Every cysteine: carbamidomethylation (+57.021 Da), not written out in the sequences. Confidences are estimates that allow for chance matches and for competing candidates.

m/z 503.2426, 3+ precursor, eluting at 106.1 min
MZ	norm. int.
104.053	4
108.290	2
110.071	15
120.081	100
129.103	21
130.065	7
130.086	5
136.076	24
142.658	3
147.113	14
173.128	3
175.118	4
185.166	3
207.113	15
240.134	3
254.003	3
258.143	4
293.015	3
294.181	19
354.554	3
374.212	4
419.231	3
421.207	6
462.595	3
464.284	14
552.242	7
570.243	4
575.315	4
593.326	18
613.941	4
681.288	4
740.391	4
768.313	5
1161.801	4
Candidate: KEYMESFEGIFK, secure
Mods: none
Mass error: -0.3 ppm
Explained intensity: 75%
Bond coverage: 9 of 11
Protein match: Pre-mRNA-splicing factor CWC22 homolog (CWC22, Q9HCG8)
Residues: 519-530
Organism: Homo sapiens
Neutral mass: 1506.706 Da
Order not shown by the fragments: K1-E2, G9-I10
Interpreted peaks: 104.053 = immonium M, 120.081 = immonium F, 129.103 = y1-H2O, 130.086 = y1-NH3, 136.076 = immonium Y, 147.113 = y1, 240.134 = b2-H2O, 258.143 = b2, 294.181 = y2, 421.207 = b3, 464.284 = y4, 552.242 = b4, 575.315 = y5-H2O, 593.326 = y5, 681.288 = b5, 740.391 = y6, 768.313 = b6

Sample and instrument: The sample is from Homo sapiens. Conditions of this sample: strain: LoVo. Proteins were proteolysed with trypsin. These are HCD spectra.